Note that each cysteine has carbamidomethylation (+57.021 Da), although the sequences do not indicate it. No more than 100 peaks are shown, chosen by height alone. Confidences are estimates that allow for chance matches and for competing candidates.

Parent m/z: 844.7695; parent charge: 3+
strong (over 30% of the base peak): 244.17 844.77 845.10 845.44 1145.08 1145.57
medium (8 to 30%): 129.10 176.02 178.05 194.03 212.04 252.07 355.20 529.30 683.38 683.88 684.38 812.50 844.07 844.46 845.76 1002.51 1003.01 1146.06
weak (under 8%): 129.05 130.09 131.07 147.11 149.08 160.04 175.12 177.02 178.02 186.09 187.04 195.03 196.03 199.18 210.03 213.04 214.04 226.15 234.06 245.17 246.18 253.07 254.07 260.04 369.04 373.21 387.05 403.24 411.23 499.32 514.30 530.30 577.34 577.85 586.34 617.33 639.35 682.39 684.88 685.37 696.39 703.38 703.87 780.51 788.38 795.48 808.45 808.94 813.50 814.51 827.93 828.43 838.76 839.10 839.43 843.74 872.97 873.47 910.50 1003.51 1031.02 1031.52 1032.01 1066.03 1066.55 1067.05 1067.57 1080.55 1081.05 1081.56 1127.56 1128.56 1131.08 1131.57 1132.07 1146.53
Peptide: FVRGPRPPNQQQPIEGSDGVEPK
Estimated confidence: very high
Species: Mus musculus
Residues whose order the peaks leave open: F1-R3, G4-Q11, P13-I14, G16-D18
Fragment annotation: 129.10 (y1-H2O), 130.09 (y1-NH3), 147.11 (y1), 226.15 (y2-H2O), 244.17 (y2), 245.17 (y2 isotope), 355.20 (y3-H2O), 373.21 (y3), 403.24 (b3), 529.30 (y5), 530.30 (y5 isotope), 639.35 (b11++), 696.39 (b6-NH3), 703.38 (b12++), 703.87 (b12++ isotope), 788.38 (y8), 808.45 (b14++), 808.94 (b14++ isotope), 838.76 (parent-H2O+++), 839.10 (parent-H2O+++ isotope), 839.43 (parent-H2O+++ 2nd isotope), 844.77 (parent+++), 845.10 (parent+++ isotope), 845.44 (parent+++ 2nd isotope), 872.97 (b15++), 873.47 (b15++ isotope), 1002.51 (b18++), 1003.01 (b18++ isotope), 1003.51 (b18++ 2nd isotope), 1031.02 (b19++), 1031.52 (b19++ isotope), 1032.01 (b19++ 2nd isotope), 1080.55 (b20++), 1081.05 (b20++ isotope), 1081.56 (b20++ 2nd isotope), 1127.56 (y11), 1128.56 (y11 isotope), 1145.08 (b21++), 1145.57 (b21++ isotope), 1146.06 (b21++ 2nd isotope)

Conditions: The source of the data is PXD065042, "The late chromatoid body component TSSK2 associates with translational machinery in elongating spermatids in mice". This one is from Mus musculus. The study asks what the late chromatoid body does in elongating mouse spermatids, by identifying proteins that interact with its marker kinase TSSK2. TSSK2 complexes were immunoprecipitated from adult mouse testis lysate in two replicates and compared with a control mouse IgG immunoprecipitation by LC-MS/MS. Sample details: strain: C57BL/6; material: testis lysate; treatment: anti-TSSK2 immunoprecipitation; extract: co-immunoprecipitation on Protein G beads. Digestion: trypsin. Fragment spectra were generated by HCD and measured on Q Exactive HF.